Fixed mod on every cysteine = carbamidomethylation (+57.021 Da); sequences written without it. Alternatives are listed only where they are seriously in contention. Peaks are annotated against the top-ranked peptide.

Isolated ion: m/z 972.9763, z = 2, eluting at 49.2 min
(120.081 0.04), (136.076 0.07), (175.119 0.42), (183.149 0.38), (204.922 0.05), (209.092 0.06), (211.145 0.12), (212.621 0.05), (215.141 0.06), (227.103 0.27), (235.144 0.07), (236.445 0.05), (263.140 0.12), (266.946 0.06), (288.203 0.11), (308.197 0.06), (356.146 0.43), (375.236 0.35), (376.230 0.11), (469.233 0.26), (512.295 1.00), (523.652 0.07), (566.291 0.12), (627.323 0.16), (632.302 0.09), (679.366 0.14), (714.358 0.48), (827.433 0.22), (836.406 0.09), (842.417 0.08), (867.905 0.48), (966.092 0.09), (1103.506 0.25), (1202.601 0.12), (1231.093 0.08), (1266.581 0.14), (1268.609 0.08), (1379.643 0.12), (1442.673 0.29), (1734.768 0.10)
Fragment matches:
y1 +R	175.119
y2 +I	288.203
y3 +S	375.236
y4 +H	512.295
y5 +D	627.323
y6 +S	714.358
y7 +L	827.433
y9 +EM(+15.99)	1103.506
y10 +Y	1266.581
y11 +L	1379.643
y14(2+) +PEE	867.905
b2 +PI	211.145
b3 +P	308.197
b5 +EE	566.291
b6 +L	679.366
b7 +Y	842.417
a2	183.149
int. PE-H2O	209.092
int. PE	227.103
int. PEE	356.146
int. IPEE	469.233
immonium Y	136.076
First choice: PIPEELYEM(+15.99)LSDHSIR
P(correct): 99%
Modified residues: oxidation on M9
Chemical formula: C85H133N21O29S
Precursor mass error: +4.2 ppm
Share of listed intensity explained: 78%
Bonds covered: 12 of 15
Protein: Platelet-derived growth factor subunit B (PDGFB, P01127)
Protein's organism: Homo sapiens

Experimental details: The material is from Homo sapiens. How were the ions fragmented? By HCD.